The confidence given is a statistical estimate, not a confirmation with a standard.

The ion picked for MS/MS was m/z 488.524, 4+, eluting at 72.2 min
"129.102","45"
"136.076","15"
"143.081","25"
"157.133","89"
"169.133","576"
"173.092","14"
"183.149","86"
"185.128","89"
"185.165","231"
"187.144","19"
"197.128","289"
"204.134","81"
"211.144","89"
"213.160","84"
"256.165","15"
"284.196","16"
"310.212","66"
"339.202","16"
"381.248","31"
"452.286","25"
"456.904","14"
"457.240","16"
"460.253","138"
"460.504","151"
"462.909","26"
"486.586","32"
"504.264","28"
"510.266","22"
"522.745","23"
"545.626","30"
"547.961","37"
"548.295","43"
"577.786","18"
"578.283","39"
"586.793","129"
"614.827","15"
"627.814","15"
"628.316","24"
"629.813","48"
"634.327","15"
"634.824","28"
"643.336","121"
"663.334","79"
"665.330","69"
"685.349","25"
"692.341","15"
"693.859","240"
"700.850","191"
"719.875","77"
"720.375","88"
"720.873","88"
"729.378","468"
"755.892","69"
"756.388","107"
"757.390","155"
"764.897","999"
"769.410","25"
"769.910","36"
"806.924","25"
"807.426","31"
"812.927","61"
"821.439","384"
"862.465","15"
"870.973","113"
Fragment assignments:
764.897 y13++
169.133 int PV-CO
729.378 y12++
821.439 y14++
197.128 int PV
693.859 y11++
185.165 int VI-CO
460.504 y16++++ M+1
460.253 y16++++
586.793 y9++
643.336 y10++
870.973 y15++
756.388 y13-NH3++
157.133 int IA-CO
211.144 b2+
185.128 int IA
720.873 y12-H2O++ M+1
720.375 y12-H2O++
183.149 a2+
213.160 int VI
204.134 y2+
755.892 y13-H2O++
310.212 b3+
812.927 y14-NH3++
129.102 y1-H2O+
548.295 y14+++ M+1
578.283 y9-NH3++
547.961 y14+++
486.586 y12+++
381.248 int PVIA
634.824 y10-NH3++
462.909 y11+++
452.286 int PVIAA
143.081 int AA
685.349 y11-NH3++
510.266 y13+++
577.786 y9-H2O++
284.196 int VIA
256.165 int IAA
862.465 y15-NH3++
634.327 y10-H2O++
136.076 immonium Y
173.092 int AT
Peptide: LPVIAATIYRNTYRDGK
Probability correct: 99%
Modifications: none
Formula: C88H143N25O25
Calculated mass: 1950.0687 Da
Explained intensity: 85%
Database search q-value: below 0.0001
Protein's organism: Trichoplusia ni

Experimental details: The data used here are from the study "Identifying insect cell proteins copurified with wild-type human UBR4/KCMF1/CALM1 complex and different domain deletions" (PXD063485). The origin of the sample is Trichoplusia ni. Recorded for this sample: strain: High Five cells; material: purified recombinant human UBR4/KCMF1/CALM1 complex with copurified insect proteins; extract: HisTrap affinity and size-exclusion purification. Digest: trypsin. Which instrument and fragmentation? Orbitrap Exploris 480 and HCD.